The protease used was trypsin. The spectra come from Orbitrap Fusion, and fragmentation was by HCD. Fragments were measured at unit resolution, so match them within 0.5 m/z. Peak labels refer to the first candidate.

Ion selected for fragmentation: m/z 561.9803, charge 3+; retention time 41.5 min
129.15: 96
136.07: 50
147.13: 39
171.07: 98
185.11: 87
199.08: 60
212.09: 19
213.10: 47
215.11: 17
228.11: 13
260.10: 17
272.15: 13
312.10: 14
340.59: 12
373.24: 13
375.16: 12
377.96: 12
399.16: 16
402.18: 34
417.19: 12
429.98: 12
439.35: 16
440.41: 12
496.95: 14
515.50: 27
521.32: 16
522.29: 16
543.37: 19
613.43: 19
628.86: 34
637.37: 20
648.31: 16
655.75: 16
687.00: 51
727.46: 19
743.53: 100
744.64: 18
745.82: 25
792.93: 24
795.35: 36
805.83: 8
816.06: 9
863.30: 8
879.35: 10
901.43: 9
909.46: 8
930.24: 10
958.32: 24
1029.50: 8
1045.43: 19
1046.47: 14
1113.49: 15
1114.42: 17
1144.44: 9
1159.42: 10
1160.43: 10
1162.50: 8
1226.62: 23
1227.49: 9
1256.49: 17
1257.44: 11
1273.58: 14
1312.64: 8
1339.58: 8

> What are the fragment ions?
743.53 (y13(2+)), 171.07 (a2), 129.15 (y1-18), 199.08 (b2), 687.00 (y12(2+)), 147.13 (y1), 515.50 (y9(2+)), 792.93 (y14(2+)), 958.32 (y8), 637.37 (y11(2+) or b6-18), 613.43 (y5-18), 727.46 (y6-18), 260.10 (y2), 312.10 (b3), 1273.58 (y11), 373.24 (y3), 901.43 (y7), 1144.44 (y10), 1029.50 (y9)

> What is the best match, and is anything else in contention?
VVLVEDAGRNEELIK
Estimated confidence: 99%

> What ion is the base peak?
m/z: 743.53 | Ion: y13(2+) | Description: the last 13 residues (LVEDAGRNEELIK), charge 2+

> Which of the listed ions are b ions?
b2 and b3.

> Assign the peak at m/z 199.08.
The peak at m/z 199.08 comes from b2, that is, the first 2 residues (VV), charge 1+.

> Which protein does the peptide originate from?
Protein ECT2 (XELAEV_18029701mg, A0A974CSK9), residues 53 to 67; the same sequence is also encoded elsewhere (other genes: 3).